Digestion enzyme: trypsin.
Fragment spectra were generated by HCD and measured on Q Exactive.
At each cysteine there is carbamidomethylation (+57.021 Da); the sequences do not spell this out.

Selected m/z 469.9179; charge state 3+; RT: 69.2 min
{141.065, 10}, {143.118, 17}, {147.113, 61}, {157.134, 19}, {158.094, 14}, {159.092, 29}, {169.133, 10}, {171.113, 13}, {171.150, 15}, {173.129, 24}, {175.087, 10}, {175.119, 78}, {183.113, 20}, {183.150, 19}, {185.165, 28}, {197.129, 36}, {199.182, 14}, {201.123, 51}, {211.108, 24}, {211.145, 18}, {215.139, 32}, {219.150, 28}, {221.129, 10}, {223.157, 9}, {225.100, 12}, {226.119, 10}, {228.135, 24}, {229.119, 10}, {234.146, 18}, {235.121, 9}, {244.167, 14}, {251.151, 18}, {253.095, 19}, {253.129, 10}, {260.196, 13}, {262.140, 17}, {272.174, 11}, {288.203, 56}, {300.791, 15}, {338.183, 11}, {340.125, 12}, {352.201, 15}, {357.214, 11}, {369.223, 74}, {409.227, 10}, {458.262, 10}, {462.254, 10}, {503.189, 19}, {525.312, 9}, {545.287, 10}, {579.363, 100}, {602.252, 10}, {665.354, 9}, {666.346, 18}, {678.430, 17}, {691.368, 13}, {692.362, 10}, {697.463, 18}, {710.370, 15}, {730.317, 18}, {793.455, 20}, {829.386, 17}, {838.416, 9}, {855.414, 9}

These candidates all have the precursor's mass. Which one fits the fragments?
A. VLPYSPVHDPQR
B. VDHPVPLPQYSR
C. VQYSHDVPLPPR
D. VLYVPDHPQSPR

C

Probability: 0.99
Marked peaks: 158.094 -> y1-17, 175.119 -> y1, 211.108 -> b2-17, 228.135 -> b2, 272.174 -> y2, 340.125 -> internal SHD, 352.201 -> y3-17, 369.223 -> y3, 503.189 -> internal YSHD, 579.363 -> y5, 678.430 -> y6, 730.317 -> b6, 793.455 -> y7, 829.386 -> b7